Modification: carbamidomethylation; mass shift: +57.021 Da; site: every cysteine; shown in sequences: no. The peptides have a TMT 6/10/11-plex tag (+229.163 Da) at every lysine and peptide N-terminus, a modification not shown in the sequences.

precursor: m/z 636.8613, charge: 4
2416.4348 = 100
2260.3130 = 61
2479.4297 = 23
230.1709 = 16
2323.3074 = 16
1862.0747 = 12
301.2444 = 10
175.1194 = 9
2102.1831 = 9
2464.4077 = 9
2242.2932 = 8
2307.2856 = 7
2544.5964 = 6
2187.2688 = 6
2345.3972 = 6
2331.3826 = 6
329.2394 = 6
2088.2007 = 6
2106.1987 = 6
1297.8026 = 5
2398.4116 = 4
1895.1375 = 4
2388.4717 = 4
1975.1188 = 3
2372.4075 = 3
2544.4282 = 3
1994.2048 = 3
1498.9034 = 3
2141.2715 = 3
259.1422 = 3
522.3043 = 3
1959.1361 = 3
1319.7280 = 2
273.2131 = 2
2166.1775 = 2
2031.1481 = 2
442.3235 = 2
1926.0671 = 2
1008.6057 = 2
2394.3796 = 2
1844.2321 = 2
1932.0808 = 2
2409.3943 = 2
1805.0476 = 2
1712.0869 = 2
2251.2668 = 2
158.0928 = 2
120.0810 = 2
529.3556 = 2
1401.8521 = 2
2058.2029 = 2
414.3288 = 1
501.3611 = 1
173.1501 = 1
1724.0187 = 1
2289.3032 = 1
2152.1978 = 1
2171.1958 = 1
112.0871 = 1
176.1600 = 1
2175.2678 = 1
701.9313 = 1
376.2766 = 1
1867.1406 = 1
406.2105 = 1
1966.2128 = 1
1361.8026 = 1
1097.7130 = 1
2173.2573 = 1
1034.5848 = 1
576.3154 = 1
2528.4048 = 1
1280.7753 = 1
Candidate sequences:
1) VISM[Oxidation]QKGGNM[Oxidation]KEVFTR: 90%
Chemical formula: C102[13C]12H193N26[15N]3O31S2 | Mass error: -0.4 ppm | Cleavages seen: 6 of 15 | Species: Homo sapiens | Measured neutral mass: 2543.416 Da
Ion assignments:
230.1709 → whole tag
301.2444 → a1
175.1194 → y1
329.2394 → b1
2544.4282 → precursor
259.1422 → y2-NH3
522.3043 → y4
1959.1361 → b12-CH4SO
1319.7280 → y10-CH4SO
442.3235 → b2
1008.6057 → y6
1805.0476 → y12-CH4SO
2251.2668 → b14-H2O
158.0928 → y1-NH3
120.0810 → imm. F
529.3556 → b3
2058.2029 → b13-CH4SO
414.3288 → a2
501.3611 → a3
2152.1978 → y15-CH4SO
112.0871 → imm. R-NH3
406.2105 → y3-NH3
1097.7130 → b6-CH4SO

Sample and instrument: Organism: Homo sapiens. Conditions of this sample: strain: iPSC line with NKX2-1 GFP and SFTPC tdTomato reporters; material: iPSC-derived alveolar epithelial type 2 cells; genotype: doxycycline-inducible KRAS G12D in AAVS1; extract: whole proteome; tmt mix: doxycycline vs vehicle. The sample was digested using trypsin. The peptides were measured on Q Exactive HF-X. Peaks come from MaxQuant's processed lists, in which most multiply charged fragments are given as 1+.